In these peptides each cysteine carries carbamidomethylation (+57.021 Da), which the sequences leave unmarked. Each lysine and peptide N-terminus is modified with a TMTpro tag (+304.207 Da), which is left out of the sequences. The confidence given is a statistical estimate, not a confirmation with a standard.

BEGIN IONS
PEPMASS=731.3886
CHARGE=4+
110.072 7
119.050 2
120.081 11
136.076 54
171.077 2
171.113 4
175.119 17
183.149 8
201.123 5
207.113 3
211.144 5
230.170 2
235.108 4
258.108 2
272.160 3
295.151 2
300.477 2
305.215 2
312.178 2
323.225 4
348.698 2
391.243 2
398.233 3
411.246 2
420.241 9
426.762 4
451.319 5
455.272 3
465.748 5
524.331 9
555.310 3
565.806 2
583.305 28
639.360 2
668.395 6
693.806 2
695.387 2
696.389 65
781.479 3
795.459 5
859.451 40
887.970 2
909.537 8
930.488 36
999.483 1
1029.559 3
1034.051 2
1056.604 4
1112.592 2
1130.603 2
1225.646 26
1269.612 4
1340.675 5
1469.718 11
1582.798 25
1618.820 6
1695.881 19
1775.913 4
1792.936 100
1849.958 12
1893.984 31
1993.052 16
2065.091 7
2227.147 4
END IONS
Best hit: DYIYAVTPLLEDALMDRDLVHR (99%)
Modifications: only the fixed ones | Formula: C125[13C]7H209N31[15N]2O39S | Monoisotopic mass: 2921.5282 Da | Precursor mass error: -1.0 ppm | Intensity explained: 85% | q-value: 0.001 | Observed mass: 2921.525 Da
Ions assigned: imm H = 110.07 | imm Y = 136.08 | int(AV) = 171.11 | y1 = 175.12 | int(PL-CO) = 183.15 | int(VT) = 201.12 | int(YA-CO) = 207.11 | int(PL) = 211.14 | int(YA) = 235.11 | int(AVT) = 272.16 | y2-NH3 = 295.15 | intact tag = 305.22 | y2 = 312.18 | y6²⁺ = 398.23 | y3 = 411.25 | b1 = 420.24 | y4 = 524.33 | a2 = 555.31 | b2 = 583.31 | y5 = 639.36 | a3 = 668.40 | b3 = 696.39 | y6 = 795.46 | b4 = 859.45 | y15-H2O²⁺ = 887.97 | b5 = 930.49 | b6 = 1029.56 | b7-H2O = 1112.59 | b7 = 1130.60 | y10 = 1225.65 | y11 = 1340.68 | y12 = 1469.72 | y13 = 1582.80 | y14 = 1695.88 | y15-NH3 = 1775.91 | y15 = 1792.94 | y16 = 1893.98 | y17 = 1993.05 | y19 = 2227.15

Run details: organism=Python bivittatus. Sample conditions: material: heart ventricle tissue; mixed: pooled feeding timepoints (TMT multiplex). Digestion of the proteins employed trypsin. Tandem mass spectra were obtained on Q Exactive HF-X. Processing: isotope clusters collapsed and converted to charge 1; other peaks left as measured.